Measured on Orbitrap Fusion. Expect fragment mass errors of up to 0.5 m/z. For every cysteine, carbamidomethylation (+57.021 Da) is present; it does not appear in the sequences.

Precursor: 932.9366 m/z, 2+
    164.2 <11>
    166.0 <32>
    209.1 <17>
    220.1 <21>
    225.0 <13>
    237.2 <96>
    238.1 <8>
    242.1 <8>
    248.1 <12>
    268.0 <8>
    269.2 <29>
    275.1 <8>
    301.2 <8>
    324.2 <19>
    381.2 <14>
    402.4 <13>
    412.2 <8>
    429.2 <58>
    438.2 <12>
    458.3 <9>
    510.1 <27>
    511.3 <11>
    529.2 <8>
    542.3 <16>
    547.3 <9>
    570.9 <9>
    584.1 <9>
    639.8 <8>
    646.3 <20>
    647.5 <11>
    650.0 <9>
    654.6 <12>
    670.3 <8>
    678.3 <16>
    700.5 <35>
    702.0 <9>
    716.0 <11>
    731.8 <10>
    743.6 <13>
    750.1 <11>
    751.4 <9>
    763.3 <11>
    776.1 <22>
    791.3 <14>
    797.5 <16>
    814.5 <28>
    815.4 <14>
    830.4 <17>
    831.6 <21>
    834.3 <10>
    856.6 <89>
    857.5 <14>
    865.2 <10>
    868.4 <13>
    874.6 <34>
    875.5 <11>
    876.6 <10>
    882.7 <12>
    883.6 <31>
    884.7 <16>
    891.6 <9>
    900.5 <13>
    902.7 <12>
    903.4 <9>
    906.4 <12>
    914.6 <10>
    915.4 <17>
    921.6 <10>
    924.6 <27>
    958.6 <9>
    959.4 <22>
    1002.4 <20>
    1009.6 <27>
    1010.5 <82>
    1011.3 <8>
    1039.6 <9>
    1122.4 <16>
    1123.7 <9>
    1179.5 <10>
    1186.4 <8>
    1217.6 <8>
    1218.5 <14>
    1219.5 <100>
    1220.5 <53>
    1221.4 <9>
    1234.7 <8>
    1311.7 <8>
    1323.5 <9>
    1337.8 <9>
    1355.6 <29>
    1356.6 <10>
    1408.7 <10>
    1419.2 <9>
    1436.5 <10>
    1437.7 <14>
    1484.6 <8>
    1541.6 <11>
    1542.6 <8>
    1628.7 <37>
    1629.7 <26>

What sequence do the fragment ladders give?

Neutral mass 1863.859 Da (precursor m/z 932.9366, 2+).

y fragments, read from the C-terminus, starting with one water and one proton (19.018):
y 269.2: +250.2 = maybe H + L/I, or S + Y; order not shown
y 429.2: +160.0 = C(+57.02)
y 542.3: +113.1 = L/I
y 670.3: +128.0 = K/Q
y 830.4: +160.1 = C(+57.02)
y 959.4: +129.0 = E
y 1122.4: +163.0 = Y
y 1219.5: +97.1 = P
y 1355.6: +136.1 = an unread stretch
y 1484.6: +129.0 = E
y 1541.6: +57.0 = G
y 1628.7: +87.1 = S
Last y ion to whole peptide (MH+): 236.2 = maybe H + V; order not shown

b ions, from the N-terminus, starting at a proton (1.007):
b2 237.2: +236.2 = maybe H + V; order not shown
b3 324.2: +87.0 = S
b4 381.2: +57.0 = G
b5 510.1: +128.9 = E
b 646.3: +136.2 = an unread stretch
b 906.4: +260.1 = maybe E + M, or F + L/I, or L/I + M(+15.99), or P + Y; order not shown

Reading, N- to C-terminus: <236.2>SGE<136.2>PYEC(K/Q)LC<250.2> (unresolved stretches are given as masses). L stands for leucine or isoleucine, which have the same mass.

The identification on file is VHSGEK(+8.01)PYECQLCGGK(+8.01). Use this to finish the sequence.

The gap of 236.2 is VH, calculated 236.127.
The gap of 136.2 is K(+8.01), calculated 136.109.
The gap of 250.2 is GGK(+8.01), calculated 250.152.
The whole peptide comes to 1863.858 Da, against 1863.859 measured.

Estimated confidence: confident
Assigned peaks:
- 209.1: a2
- 237.2: b2
- 269.2: y3
- 324.2: b3
- 381.2: b4
- 412.2: y4-NH3
- 429.2: y4
- 510.1: b5
- 511.3: b5 isotope
- 542.3: y5
- 646.3: b6
- 647.5: b6 isotope
- 670.3: y6
- 830.4: y7
- 874.6: y15-H2O^2+
- 883.6: y15^2+
- 906.4: b8
- 959.4: y8
- 1122.4: y9
- 1219.5: y10
- 1220.5: y10 isotope
- 1355.6: y11
- 1356.6: y11 isotope
- 1408.7: a12
- 1484.6: y12
- 1541.6: y13
- 1542.6: y13 isotope
- 1628.7: y14
- 1629.7: y14 isotope